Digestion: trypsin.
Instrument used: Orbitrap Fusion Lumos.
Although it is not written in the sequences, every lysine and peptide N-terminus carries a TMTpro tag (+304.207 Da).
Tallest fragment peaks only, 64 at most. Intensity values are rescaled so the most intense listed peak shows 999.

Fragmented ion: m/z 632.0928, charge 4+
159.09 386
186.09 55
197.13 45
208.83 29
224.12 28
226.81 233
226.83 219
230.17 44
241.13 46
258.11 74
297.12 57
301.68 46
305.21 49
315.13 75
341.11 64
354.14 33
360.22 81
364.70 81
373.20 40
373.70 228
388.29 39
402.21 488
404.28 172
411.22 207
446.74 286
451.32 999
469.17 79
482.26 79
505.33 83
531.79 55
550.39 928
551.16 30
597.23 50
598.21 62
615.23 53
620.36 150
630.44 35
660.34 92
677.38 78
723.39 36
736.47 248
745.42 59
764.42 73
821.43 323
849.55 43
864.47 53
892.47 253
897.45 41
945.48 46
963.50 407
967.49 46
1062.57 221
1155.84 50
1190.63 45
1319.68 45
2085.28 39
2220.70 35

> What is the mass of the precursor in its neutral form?
With 1.00728 as the proton mass, (m/z − 1.00728) × 4 = 2524.342 Da.

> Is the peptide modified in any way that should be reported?
No, none to report.

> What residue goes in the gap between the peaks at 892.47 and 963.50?
The gap amounts to 71.03; the matching residue is alanine (A) at residue mass 71.04.

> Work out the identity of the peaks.
y1 = 451.32; y2 = 550.39; b8 = 963.50; immonium W = 159.09; b6 = 821.43; b7 = 892.47; y3 = 736.47; b9 = 1062.57; b1 = 404.28; b3 = 620.36; b2 = 505.33; y3-NH3²⁺ = 360.22; b4 = 677.38; int. QEG = 315.13; int. QE = 258.11; b5 = 764.42; int. QEG-H2O = 297.12; int. GQ = 186.09; a7 = 864.47; whole tag = 305.21; b10 = 1190.63; b11 = 1319.68; y4 = 849.55; y10-H2O²⁺ = 723.39

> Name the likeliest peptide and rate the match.
1. VTDGSGAAVQEGQGDLWVK (prob. 99%)

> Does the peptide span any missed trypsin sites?
No, none.

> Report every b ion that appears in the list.
b1, b2, b3, b4, b5, b6, b7, b8, b9, b10 and b11.

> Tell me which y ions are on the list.
y1, y2, y3 and y4.

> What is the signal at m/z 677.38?
The identity of the m/z 677.38 peak is b4: the first 4 residues (VTDG), charge 1+.